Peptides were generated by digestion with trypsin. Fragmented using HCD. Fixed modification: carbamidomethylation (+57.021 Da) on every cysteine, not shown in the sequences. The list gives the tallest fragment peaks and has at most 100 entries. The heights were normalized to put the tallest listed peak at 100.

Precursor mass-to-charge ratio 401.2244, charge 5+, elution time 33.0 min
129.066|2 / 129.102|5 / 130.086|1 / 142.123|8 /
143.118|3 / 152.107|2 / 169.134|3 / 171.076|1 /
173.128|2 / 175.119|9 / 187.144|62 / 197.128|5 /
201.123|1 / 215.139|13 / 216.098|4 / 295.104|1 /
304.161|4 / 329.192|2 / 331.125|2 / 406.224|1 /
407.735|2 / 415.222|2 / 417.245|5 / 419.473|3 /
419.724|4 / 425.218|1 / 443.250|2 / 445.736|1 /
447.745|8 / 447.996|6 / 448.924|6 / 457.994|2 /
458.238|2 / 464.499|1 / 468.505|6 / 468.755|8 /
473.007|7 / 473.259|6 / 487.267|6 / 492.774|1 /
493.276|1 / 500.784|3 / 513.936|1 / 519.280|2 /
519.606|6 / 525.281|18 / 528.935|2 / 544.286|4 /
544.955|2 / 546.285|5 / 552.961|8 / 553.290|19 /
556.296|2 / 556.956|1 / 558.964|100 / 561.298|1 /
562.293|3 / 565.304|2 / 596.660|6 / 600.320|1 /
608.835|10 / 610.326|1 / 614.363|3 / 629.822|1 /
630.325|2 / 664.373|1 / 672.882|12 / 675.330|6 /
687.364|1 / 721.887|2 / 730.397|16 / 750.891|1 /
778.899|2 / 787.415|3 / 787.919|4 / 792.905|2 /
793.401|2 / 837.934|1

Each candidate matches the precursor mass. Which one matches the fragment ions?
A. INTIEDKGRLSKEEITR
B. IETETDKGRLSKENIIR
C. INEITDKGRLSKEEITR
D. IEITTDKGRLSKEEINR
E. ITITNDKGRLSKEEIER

ITITNDKGRLSKEEIER, labeled E.

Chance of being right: 99%
Fragment annotation: {"int LS-CO": 173.128, "y1": 175.119, "a2": 187.144, "b2-H2O": 197.128, "int LS": 201.123, "b2": 215.139, "int TN": 216.098, "y2": 304.161, "int TND": 331.125, "y10+++": 406.224, "y3": 417.245, "y7++": 445.736, "y11+++": 448.924, "y12+++": 487.267, "y13+++": 525.281, "y4": 546.285, "y14+++": 558.964, "y15+++": 596.660, "y10-NH3++": 600.320, "y10++": 608.835, "y11-NH3++": 664.373, "y11++": 672.882, "y5": 675.330, "y12-NH3++": 721.887, "y12++": 730.397, "y13-NH3++": 778.899, "y13++": 787.415, "y13++ M+1": 787.919, "y14++": 837.934}